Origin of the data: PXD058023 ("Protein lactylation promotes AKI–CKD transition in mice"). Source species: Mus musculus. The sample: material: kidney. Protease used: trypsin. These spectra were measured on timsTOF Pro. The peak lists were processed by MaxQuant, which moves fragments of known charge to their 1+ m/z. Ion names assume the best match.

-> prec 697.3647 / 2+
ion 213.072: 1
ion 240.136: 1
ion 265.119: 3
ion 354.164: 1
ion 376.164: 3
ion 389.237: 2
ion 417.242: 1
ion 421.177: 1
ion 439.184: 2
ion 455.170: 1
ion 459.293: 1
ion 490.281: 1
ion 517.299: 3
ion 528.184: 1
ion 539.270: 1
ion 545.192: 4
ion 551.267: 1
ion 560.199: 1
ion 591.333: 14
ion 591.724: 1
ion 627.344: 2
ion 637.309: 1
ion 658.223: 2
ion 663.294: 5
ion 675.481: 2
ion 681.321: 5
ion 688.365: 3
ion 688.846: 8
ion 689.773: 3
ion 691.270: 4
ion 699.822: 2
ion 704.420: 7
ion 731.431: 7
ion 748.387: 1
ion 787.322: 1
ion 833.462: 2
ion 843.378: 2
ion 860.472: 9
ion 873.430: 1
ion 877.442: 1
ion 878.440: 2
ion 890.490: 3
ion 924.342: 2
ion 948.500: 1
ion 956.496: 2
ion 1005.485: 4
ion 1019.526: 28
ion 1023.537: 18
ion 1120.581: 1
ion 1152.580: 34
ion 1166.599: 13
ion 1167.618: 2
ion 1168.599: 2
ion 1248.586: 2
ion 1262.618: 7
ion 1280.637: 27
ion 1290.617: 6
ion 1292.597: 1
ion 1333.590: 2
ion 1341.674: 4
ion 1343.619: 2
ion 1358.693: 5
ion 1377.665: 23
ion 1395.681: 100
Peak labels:
389.24  y3 +LEK
517.30  y4 +Q
731.43  y5 +K(+86.04)
860.47  y6 +E
1023.54  y7 +Y
1152.58  y8 +E
1280.64  y9 +Q
663.29  b5
1005.49  b7 +K(+86.04)Q
1262.62  y9-H2O
354.16  b3-NH3
688.37  prec-H2O(2+)
688.85  prec-NH3(2+)
Putative IDs:
1) IQEYEK(+86.04)QLEK 90%
Mass error: +0.9 ppm | Share of listed intensity explained: 31% | Bond coverage: 7 of 9 | Taxon: Mus musculus | Measured neutral mass: 1392.715 Da